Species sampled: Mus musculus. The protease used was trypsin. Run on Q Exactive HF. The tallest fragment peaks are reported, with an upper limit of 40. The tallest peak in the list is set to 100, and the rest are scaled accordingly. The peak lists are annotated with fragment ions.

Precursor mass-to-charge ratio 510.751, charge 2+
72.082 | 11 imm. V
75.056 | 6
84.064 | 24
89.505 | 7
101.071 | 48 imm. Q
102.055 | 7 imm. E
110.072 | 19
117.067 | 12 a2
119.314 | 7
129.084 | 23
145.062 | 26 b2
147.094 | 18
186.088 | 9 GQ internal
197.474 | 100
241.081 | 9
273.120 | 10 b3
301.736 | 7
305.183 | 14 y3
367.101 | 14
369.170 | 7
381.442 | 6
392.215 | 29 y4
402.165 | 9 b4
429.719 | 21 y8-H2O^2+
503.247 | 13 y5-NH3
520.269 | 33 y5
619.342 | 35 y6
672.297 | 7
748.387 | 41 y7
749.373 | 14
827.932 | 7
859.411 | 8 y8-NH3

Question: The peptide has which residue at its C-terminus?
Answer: K = lysine.

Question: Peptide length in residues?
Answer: Residue count: 10.

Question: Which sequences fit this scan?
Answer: SGQEVQSSAK
Reliability: very high

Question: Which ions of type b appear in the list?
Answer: b2, b3 and b4.

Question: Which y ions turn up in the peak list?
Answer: y3, y4, y5, y6 and y7.

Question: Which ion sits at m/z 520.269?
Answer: For m/z 520.269, the assignment is y5: the last 5 residues (QSSAK), charge 1+.